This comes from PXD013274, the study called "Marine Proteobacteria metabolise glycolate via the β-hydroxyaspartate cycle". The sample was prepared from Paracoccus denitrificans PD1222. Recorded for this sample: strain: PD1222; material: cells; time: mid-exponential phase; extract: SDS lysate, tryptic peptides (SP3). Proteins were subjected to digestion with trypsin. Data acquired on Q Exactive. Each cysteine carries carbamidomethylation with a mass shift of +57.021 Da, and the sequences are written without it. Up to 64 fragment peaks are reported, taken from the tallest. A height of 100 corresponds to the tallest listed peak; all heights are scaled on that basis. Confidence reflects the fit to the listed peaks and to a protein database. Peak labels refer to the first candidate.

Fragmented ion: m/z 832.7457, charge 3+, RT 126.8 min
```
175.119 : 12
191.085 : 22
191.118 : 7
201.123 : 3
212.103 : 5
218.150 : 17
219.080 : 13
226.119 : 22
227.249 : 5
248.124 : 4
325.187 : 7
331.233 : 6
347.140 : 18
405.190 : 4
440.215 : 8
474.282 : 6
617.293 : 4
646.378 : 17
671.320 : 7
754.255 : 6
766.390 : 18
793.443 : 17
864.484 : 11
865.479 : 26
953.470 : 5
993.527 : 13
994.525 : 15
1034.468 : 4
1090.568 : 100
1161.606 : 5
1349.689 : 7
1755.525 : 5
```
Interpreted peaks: 175.12 y1; 474.28 y3; 766.39 y5; 993.53 y7; 1090.57 y8; 1161.61 y9; 1349.69 y11; 219.08 b2; 347.14 b3; 671.32 b6; 1034.47 b9; 191.09 a2; 201.12 int LS; 212.10 int PN; 226.12 int QP; 325.19 int PNI; 440.22 int PNID; 617.29 int PQVYE; 994.53 y7 13C
Hits: {"SMQPNIDFTLSTAPQVYEWLR": 0.99}
Modifications: none | Elemental formula: C113H170N28O34S | Precursor mass error: -0.1 ppm | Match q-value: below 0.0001 | Protein: Transcriptional regulator, GntR family (Pden_5067, A1BC83) | Observed mass: 2495.215 Da